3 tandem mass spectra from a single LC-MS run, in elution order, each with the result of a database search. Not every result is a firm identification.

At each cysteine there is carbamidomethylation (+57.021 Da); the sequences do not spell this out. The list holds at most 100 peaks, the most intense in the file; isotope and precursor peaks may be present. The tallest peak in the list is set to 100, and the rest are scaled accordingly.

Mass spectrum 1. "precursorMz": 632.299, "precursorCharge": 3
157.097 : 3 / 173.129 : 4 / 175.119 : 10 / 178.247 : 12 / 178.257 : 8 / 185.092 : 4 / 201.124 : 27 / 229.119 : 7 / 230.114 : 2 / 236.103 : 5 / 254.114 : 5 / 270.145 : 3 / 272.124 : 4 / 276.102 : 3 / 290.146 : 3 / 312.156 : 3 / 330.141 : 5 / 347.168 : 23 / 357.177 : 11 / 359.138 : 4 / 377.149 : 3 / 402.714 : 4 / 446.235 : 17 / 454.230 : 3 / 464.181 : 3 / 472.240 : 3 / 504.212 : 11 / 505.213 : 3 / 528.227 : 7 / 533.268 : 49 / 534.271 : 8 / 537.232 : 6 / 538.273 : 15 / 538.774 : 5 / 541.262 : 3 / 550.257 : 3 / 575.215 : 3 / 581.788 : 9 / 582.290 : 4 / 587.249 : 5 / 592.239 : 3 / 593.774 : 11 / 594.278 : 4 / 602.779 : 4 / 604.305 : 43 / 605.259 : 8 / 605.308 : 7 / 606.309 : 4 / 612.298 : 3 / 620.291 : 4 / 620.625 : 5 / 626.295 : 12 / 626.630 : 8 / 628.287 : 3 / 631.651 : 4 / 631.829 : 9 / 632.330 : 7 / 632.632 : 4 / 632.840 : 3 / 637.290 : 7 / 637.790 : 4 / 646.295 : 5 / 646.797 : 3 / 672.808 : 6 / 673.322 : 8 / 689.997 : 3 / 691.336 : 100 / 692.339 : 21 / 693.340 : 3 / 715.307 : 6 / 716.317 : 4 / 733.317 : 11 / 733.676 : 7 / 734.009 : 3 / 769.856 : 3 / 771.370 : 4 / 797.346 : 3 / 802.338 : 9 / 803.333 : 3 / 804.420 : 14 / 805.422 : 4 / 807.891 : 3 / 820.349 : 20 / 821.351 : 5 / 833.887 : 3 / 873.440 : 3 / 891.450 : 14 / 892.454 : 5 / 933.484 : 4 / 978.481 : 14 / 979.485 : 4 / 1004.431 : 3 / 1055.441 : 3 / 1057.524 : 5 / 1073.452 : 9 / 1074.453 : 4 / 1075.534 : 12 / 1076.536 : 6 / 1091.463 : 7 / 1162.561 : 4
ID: DIQM(ox)TQSPSSLSASVGDR
P(correct): 0.99
Theoretical neutral mass: 1893.8738 Da
Intensity explained: 78%
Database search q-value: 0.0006
Fragment assignments: 175.12 [y1], 290.15 [y2], 347.17 [y3], 446.24 [y4], 533.27 [y5], 604.31 [y6], 691.34 [y7], 804.42 [y8], 402.71 [y8++], 891.45 [y9], 978.48 [y10], 1075.53 [y11], 538.27 [y11++], 1162.56 [y12], 581.79 [y12++], 769.86 [y15++], 833.89 [y16++], 229.12 [b2], 357.18 [b3], 504.21 [b4], 605.26 [b5], 733.32 [b6], 820.35 [b7], 1004.43 [b9], 1091.46 [b10], 330.14 [y3-NH3], 673.32 [y7-H2O], 873.44 [y9-H2O], 1057.52 [y11-H2O], 541.26 [b5-CH4SO], 587.25 [b5-H2O], 715.31 [b6-H2O], 802.34 [b7-H2O], 1073.45 [b10-H2O], 201.12 [a2], 626.30 [prec-H2O+++], 157.10 [int VG], 185.09 [int SP], 230.11 [int TQ], 254.11 [int SPS-H2O], 272.12 [int SPS], 276.10 [int QM(ox)], 359.14 [int QM(ox)T-H2O], 377.15 [int QM(ox)T], 464.18 [int M(ox)TQS], 472.24 [int PSSLS], 505.21 [b4 iso1], 534.27 [y5 iso1], 538.77 [y11++ iso1], 582.29 [y12++ iso1], 605.31 [y6 iso1], 606.31 [y6 iso2], 626.63 [prec-H2O+++ iso1], 692.34 [y7 iso1], 693.34 [y7 iso2], 716.32 [b6-H2O iso1], 805.42 [y8 iso1], 821.35 [b7 iso1], 892.45 [y9 iso1], 979.49 [y10 iso1], 1074.45 [b10-H2O iso1], 1076.54 [y11 iso1]

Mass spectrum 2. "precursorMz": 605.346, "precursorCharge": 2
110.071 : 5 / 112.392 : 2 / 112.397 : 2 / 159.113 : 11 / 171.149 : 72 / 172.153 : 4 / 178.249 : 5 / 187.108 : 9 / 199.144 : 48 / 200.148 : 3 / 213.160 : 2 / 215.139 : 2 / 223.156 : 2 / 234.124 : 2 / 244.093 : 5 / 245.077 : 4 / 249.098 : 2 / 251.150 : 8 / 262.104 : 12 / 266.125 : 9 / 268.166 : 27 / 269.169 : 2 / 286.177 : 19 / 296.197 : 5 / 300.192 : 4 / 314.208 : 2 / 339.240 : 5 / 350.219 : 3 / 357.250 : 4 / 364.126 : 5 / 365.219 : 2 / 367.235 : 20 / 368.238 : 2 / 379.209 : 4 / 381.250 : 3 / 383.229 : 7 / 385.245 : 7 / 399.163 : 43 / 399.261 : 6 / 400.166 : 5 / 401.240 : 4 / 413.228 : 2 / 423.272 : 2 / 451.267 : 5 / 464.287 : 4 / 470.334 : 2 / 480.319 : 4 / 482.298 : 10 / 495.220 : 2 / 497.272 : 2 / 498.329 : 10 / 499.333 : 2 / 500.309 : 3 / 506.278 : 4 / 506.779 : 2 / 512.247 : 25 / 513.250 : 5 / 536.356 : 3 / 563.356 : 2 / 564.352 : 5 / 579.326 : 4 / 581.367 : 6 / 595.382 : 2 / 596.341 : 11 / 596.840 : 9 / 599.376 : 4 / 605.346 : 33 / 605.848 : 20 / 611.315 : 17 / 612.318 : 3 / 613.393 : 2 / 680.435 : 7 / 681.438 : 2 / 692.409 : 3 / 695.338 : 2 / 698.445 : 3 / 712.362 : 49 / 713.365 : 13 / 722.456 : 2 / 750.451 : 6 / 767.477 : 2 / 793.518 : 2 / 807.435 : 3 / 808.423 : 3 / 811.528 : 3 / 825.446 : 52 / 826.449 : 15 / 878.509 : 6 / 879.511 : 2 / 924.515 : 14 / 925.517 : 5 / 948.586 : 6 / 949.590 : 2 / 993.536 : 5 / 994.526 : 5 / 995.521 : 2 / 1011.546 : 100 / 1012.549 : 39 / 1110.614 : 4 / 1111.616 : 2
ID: VVSVLTVLHQD
P(correct): 0.99
Theoretical neutral mass: 1208.6765 Da
Intensity explained: 90%
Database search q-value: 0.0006
Fragment assignments: 262.10 [y2], 399.16 [y3], 512.25 [y4], 611.32 [y5], 712.36 [y6], 825.45 [y7], 413.23 [y7++], 924.52 [y8], 1011.55 [y9], 506.28 [y9++], 1110.61 [y10], 199.14 [b2], 286.18 [b3], 385.25 [b4], 498.33 [b5], 599.38 [b6], 698.45 [b7], 811.53 [b8], 948.59 [b9], 244.09 [y2-H2O], 245.08 [y2-NH3], 495.22 [y4-NH3], 695.34 [y6-NH3], 807.44 [y7-H2O], 808.42 [y7-NH3], 993.54 [y9-H2O], 994.53 [y9-NH3], 497.27 [y9-H2O++], 268.17 [b3-H2O], 367.24 [b4-H2O], 480.32 [b5-H2O], 581.37 [b6-H2O], 680.44 [b7-H2O], 793.52 [b8-H2O], 171.15 [a2], 357.25 [a4], 470.33 [a5], 596.34 [prec-H2O++], 605.35 [prec++], 159.11 [int VS-CO], 187.11 [int VS], 213.16 [int VL], 215.14 [int LT], 223.16 [int LH-CO], 251.15 [int LH], 266.13 [int HQ], 296.20 [int VLT-H2O], 300.19 [int SVL], 314.21 [int VLT], 350.22 [int VLH], 379.21 [int LHQ], 399.26 [int VSVL], 401.24 [int SVLT], 451.27 [int TVLH], 110.07 [imm H], 172.15 [a2 iso1], 200.15 [b2 iso1], 269.17 [b3-H2O iso1], 368.24 [b4-H2O iso1], 400.17 [y3 iso1], 499.33 [b5 iso1], 506.78 [y9++ iso1], 513.25 [y4 iso1], 596.84 [prec-H2O++ iso1], 605.85 [prec++ iso1], 612.32 [y5 iso1], 681.44 [b7-H2O iso1], 713.37 [y6 iso1], 826.45 [y7 iso1], 925.52 [y8 iso1], 949.59 [b9 iso1], 995.52 [y9-NH3 iso1], 1012.55 [y9 iso1], 1111.62 [y10 iso1]

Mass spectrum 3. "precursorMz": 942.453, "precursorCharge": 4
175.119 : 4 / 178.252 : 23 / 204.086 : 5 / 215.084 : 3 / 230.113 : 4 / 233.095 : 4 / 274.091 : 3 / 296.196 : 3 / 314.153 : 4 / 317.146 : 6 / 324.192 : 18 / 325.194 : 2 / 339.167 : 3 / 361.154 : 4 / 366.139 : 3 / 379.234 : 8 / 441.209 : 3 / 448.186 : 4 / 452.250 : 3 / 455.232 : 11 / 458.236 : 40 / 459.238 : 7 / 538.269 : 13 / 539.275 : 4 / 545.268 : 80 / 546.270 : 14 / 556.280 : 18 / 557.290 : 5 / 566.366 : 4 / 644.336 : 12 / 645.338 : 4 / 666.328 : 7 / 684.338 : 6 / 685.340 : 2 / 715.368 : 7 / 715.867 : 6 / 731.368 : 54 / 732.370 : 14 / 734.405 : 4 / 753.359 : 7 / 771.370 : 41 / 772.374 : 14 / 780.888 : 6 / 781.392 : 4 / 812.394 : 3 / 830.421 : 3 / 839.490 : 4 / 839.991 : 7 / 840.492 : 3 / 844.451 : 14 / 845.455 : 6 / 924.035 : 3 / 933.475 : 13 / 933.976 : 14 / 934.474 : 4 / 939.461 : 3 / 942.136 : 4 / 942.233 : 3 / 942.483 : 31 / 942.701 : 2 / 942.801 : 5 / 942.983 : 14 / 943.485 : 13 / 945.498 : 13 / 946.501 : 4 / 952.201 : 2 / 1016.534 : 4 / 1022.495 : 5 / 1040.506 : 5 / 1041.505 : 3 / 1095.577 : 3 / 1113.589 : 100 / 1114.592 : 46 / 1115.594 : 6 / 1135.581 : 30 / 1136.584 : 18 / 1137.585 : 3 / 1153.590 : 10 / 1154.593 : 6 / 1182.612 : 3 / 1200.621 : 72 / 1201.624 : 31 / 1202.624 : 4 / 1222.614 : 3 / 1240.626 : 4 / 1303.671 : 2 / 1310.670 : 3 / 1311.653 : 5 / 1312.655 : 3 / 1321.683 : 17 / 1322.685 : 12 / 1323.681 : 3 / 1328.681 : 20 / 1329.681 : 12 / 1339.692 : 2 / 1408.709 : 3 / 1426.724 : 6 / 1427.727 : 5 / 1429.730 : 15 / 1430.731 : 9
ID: RLHIEDYSVSQTTLDQVFVNFAKDQSDDDHLK selected as M+3
P(correct): 0.15
Other candidates: RLHIEDYSVSQTTLDQ(deam)VFVNFAKDQSDDDHLK selected as M+2 (0.05); RLHIEDYSVSQTTLDQVFVN(deam)FAKDQSDDDHLK selected as M+2 (0.05)
Fragment assignments for the leading candidate: 939.46 [y16++], 1113.59 [b9], 557.29 [b9++], 1200.62 [b10], 1328.68 [b11], 1429.73 [b12], 715.37 [b12++], 455.23 [b7-H2O++], 1095.58 [b9-H2O], 1182.61 [b10-H2O], 1310.67 [b11-H2O], 1311.65 [b11-NH3], 715.87 [b12++ iso1], 1114.59 [b9 iso1], 1115.59 [b9 iso2], 1201.62 [b10 iso1], 1202.62 [b10 iso2], 1312.66 [b11-NH3 iso1], 1329.68 [b11 iso1], 1430.73 [b12 iso1]

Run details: The sample is from Homo sapiens. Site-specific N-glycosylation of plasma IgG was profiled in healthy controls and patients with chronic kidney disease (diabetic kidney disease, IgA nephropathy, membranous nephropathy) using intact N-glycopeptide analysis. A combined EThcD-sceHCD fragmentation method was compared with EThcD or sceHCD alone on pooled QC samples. Plasma IgG purified, heat-denatured, reduced (DTT), alkylated (IAA), trypsin-digested by filter-aided digestion without glycopeptide enrichment; nanoLC-MS/MS on Orbitrap Fusion Lumos with EThcD-sceHCD, EThcD or sceHCD fragmentation. The sample: material: blood plasma IgG; clinical group: healthy control. The sample was digested using trypsin. Spectra were acquired by HCD fragmentation; the instrument was Orbitrap Fusion Lumos.